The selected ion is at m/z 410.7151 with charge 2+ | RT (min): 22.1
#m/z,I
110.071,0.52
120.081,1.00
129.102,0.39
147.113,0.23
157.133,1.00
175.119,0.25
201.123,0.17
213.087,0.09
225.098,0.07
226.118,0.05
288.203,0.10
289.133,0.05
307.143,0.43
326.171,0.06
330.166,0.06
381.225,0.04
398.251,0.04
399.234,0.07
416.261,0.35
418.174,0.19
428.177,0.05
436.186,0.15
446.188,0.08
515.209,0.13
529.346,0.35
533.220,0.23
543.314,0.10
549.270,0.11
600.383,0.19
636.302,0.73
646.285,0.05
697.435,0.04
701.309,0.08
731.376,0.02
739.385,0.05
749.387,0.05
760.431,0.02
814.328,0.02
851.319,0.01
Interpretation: ALSLEC[Carbamidomethyl]K
Reliability: 99%
Next best: none in contention
Modified residues: carbamidomethylation on C6
Calculated monoisotopic mass: 819.4160 Da
Backbone bonds with an ion: 6 of 6
Protein match: Protein MON2 homolog (MON2, Q7Z3U7)
Position in protein: 23-29
Fragment ions: 157.133 a2, 636.302 y5, 307.143 y2, 129.102 y1-H2O, 147.113 y1, 418.174 y3-H2O, 436.186 y3, 549.270 y4, 330.166 SLE internal, 289.133 y2-H2O, 749.387 y6, 731.376 y6-H2O

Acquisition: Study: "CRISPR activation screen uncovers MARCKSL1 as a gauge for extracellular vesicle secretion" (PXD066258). The sample derives from Homo sapiens. The protease here was trypsin. MS2 fragmentation method: HCD.